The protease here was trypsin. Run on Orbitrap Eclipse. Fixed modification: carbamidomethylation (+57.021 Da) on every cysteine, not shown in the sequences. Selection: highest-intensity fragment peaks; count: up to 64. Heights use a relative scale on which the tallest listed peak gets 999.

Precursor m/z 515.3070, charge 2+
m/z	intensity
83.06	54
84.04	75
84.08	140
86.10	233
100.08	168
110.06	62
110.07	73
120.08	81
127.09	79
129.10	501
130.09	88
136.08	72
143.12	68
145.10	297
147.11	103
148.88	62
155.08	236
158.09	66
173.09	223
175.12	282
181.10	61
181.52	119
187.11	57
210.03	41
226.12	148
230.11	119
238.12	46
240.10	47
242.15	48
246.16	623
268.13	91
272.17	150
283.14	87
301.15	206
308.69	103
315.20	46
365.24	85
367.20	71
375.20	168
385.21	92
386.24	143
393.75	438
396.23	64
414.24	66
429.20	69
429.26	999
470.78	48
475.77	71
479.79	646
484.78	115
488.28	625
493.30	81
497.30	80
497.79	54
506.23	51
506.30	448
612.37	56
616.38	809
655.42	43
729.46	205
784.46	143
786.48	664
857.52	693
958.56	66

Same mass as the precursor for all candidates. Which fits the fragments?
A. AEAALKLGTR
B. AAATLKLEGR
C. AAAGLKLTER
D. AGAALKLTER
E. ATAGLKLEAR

E, which is ATAGLKLEAR. Matched ions (b and y): 3 for A, 3 for B, 3 for C, 3 for D and 18 for E.

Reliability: high
Fragment matches: 84.04: E-H2O immonium, 84.08: K-NH3 immonium, 86.10: L/I immonium, 145.10: a2, 155.08: b2-H2O, 158.09: y1-NH3, 173.09: b2, 175.12: y1, 226.12: b3-H2O, 230.11: internal TAG, 242.15: internal AGL, 246.16: y2, 283.14: b4-H2O, 301.15: b4, 308.69: y5++, 365.24: y6++, 375.20: y3, 386.24: a5, 393.75: y7++, 396.23: b5-H2O, 414.24: b5, 429.26: y8++, 470.78: y9-H2O++, 479.79: y9++, 488.28: y4, 506.30: precursor-H2O++, 616.38: y5, 655.42: b7, 729.46: y6, 784.46: b8, 786.48: y7, 857.52: y8